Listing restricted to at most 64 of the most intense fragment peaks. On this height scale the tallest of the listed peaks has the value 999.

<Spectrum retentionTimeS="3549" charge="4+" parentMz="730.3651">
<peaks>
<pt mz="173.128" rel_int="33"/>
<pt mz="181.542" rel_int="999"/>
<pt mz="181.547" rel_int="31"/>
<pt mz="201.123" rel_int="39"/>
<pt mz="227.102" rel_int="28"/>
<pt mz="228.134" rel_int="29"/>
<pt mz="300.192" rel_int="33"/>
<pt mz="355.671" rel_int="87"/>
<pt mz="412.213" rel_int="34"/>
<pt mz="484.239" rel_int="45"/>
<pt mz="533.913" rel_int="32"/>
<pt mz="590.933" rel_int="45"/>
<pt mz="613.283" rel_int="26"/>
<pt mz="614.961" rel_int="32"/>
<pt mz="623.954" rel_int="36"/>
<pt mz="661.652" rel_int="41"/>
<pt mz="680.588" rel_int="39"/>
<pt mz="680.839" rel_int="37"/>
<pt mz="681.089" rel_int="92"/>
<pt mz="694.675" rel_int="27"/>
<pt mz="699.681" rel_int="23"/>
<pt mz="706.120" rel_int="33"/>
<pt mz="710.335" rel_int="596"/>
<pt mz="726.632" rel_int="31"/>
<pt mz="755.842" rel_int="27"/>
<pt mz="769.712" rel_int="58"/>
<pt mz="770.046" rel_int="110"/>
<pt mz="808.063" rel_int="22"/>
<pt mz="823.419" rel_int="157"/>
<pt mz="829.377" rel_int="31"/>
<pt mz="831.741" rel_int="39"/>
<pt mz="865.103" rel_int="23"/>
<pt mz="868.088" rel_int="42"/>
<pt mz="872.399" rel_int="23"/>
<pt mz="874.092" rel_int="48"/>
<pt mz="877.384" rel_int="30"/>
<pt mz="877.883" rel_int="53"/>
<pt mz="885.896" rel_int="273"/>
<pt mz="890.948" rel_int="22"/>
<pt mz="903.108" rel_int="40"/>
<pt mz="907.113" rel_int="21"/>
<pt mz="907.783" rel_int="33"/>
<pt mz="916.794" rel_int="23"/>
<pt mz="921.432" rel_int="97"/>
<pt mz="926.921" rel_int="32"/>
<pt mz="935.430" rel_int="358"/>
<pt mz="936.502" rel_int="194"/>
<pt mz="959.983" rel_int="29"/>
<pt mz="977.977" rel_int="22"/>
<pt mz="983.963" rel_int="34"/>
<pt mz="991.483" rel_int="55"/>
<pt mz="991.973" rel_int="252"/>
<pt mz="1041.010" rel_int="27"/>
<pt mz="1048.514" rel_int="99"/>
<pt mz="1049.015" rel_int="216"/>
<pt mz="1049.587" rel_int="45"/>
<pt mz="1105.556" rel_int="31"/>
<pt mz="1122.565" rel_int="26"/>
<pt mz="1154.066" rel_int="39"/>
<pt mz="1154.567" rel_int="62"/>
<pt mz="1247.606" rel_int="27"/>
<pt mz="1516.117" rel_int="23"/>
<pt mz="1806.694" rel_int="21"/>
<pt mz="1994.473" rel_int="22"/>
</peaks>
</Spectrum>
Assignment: NGPDTERLPTSHTCFNVLLLPEYSSK - fairly confident, 90%
PTMs: none | Molecular formula: C128H200N34O42S | Calculated monoisotopic mass: 2917.4280 Da | Precursor error: +1.1 ppm | Backbone bonds with an ion: 7 of 25 | Species: Homo sapiens | Precursor neutral mass: 2917.431 Da | Order not shown by the fragments: N1-N16, Y23-K26
Peaks accounted for: {"484.239": "y4", "613.283": "y5", "710.335": "y6", "355.671": "y6^2", "823.419": "y7", "412.213": "y7^2", "936.502": "y8", "1049.587": "y9", "885.896": "b16^2", "590.933": "b16^3", "935.430": "b17^2", "623.954": "b17^3", "991.973": "b18^2", "661.652": "b18^3", "1048.514": "b19^2", "877.384": "b16-NH3^2", "926.921": "b17-NH3^2", "227.102": "internal-PE", "877.883": "b16-NH3^2 M+1", "1049.015": "b19^2 M+1"}

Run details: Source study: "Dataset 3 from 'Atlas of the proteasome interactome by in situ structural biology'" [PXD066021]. The biological source of the sample is Homo sapiens. The sample: strain: HCT116; material: cells; genotype: RPN11 biotin-TEV tagged knock-in; treatment: in situ SDA UV crosslinking. Digestion was done with trypsin. These spectra were measured on Orbitrap Eclipse.